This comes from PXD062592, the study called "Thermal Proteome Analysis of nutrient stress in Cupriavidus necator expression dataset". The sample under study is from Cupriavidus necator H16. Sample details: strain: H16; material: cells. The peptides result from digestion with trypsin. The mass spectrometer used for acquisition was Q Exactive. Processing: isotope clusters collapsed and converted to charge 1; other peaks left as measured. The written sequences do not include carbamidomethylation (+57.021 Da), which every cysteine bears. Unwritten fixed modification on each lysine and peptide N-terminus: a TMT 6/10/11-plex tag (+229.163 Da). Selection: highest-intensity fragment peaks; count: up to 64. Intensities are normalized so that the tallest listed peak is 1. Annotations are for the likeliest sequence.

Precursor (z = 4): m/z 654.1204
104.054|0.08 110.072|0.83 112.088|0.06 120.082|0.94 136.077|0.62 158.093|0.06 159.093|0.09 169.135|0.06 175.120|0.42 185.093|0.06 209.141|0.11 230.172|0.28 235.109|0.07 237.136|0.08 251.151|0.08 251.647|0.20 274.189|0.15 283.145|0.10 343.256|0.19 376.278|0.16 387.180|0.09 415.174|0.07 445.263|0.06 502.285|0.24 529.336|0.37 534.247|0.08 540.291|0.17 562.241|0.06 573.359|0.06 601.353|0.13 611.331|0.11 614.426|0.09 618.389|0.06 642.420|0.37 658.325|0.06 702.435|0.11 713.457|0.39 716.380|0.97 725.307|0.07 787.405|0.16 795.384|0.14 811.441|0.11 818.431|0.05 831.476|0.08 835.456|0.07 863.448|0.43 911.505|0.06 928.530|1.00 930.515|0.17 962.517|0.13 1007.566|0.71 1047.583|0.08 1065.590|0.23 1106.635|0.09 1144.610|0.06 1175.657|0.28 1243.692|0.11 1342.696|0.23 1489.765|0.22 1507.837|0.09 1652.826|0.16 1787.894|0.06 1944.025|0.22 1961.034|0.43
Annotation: y(1)+ +R 175.120, y(2)+ +V 274.189, y(4)+ +HE 540.291, y(5)+ +A 611.331, y(7)+ +SL 811.441, y(9)+ +PV 1007.566, y(10)+ +V 1106.635, y(11)+ +H 1243.692, b(1)+ +L 343.256, b(2)+ +W 529.336, b(3)+ +L 642.420, b(4)+ +A 713.457, b(8)+ 1144.610, b(11)+ +LLH 1507.837, y(1)-NH3+ 158.093, a(3)+ 614.426, PSCSLL internal 658.325, imm(H) 110.072, imm(R-NH3) 112.088, imm(W) 159.093, tag ion 230.172
Top hit: LWLAPSCSLLHVPVSLAHEVR
Probability: 99%
Other possibilities: none
Precursor mass error: +2.3 ppm | Explained intensity: 35% | Protein match: 5-methyltetrahydropteroyltriglutamate--homocysteine methyltransferase (metE, Q0K0V6) | Position in protein: 315-335 | Protein's organism: Cupriavidus necator | Precursor neutral mass: 2612.452 Da